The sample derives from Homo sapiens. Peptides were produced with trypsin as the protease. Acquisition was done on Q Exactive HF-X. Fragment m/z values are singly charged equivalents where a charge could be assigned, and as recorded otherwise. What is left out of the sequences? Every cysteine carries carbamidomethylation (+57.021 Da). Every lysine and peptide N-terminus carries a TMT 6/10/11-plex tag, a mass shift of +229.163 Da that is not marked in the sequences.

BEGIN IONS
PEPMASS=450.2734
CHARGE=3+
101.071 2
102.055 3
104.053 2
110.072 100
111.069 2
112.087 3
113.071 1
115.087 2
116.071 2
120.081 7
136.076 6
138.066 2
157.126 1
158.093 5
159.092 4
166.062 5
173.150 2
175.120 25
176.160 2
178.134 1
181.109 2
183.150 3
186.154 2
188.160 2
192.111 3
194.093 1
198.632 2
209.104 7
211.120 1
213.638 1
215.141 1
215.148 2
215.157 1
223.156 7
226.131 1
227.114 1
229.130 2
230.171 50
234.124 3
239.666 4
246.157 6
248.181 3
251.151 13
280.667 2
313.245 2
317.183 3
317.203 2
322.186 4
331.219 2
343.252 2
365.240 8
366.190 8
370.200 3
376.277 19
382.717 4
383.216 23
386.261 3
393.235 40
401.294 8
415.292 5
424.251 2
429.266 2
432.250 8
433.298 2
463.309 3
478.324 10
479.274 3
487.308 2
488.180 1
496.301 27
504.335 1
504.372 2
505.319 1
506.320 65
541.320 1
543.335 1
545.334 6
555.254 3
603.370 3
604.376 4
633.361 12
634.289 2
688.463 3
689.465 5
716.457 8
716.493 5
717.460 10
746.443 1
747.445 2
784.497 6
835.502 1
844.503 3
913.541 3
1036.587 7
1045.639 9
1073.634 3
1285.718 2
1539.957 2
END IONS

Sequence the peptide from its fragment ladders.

For the precursor at m/z 450.2734 in charge state 3+, the neutral mass is 1347.798 Da.

With water plus a proton (19.018) as the starting point, the y ladder from the C-terminus reads:
y1 175.120: +156.102 = R
y2 246.157: +71.037 = A
y3 383.216: +137.059 = H
y4 496.301: +113.085 = L/I
y5 633.361: +137.060 = H
y6 746.443: +113.082 = L/I
How far from the last y ion to MH+? 602.36 = a gap that this step does not resolve

b ions, from the N-terminus, starting at a proton (1.007):
b1 393.235: +392.228 = Y with the terminal +229.16
b2 506.320: +113.085 = L/I
b3 603.370: +97.050 = P
b4 716.457: +113.087 = L/I

Answer: the peptide is YIPLHLHAR, with calculated mass 1347.798 Da. Telling L from I takes more than these masses.

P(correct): 99%
Fragment matches:
110.072  imm(H)
112.087  imm(R-NH3)
136.076  imm(Y)
158.093  y1-NH3
175.120  y1
181.109  int HA-CO
192.111  y3^2+
209.104  int HA
223.156  int LH-CO
229.130  y2-NH3
230.171  whole tag
246.157  y2
251.151  int LH
317.183  y5^2+
322.186  int LHA
365.240  a1
366.190  y3-NH3
383.216  y3
393.235  b1
478.324  a2
479.274  y4-NH3
496.301  y4
506.320  b2
603.370  b3
633.361  y5
688.463  a4
716.457  b4
746.443  y6
835.502  b5-H2O